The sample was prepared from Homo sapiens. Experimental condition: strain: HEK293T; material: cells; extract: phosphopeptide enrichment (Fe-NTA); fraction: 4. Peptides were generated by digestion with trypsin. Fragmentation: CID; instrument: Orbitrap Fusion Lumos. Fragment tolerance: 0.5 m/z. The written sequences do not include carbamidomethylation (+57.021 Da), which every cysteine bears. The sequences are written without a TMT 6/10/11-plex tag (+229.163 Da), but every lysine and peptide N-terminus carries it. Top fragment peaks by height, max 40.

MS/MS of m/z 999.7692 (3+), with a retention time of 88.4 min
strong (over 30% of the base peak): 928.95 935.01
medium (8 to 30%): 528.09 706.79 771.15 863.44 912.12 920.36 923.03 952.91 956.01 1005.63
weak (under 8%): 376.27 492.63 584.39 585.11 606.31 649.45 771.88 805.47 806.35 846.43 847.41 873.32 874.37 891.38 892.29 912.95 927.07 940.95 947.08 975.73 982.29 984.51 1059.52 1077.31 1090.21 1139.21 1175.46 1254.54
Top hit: IEFQVHALEDES(+79.97)DGETS(+79.97)DTEK, 0.70 or IEFQVHALEDES(+79.97)DGET(+79.97)SDTEK, 0.25
Same sequence; the site is what is uncertain.
Protein match: Zinc finger protein 106 (ZNF106, Q9H2Y7)
Location: 579-599
Species: Homo sapiens
Observed mass: 2996.286 Da
Peak identities, taking the likeliest candidate:
376.27	y1+
606.31	y3+
1175.46	y8+
846.43	b5+
528.09	b7++
584.39	b8++
706.79	b10++
771.15	b11++
912.12	b13++
1139.21	b17++
1254.54	y19-H2O++
805.47	b12-H3PO4++
956.01	b15-H3PO4++
1090.21	b17-H3PO4++
847.41	b5+ M+1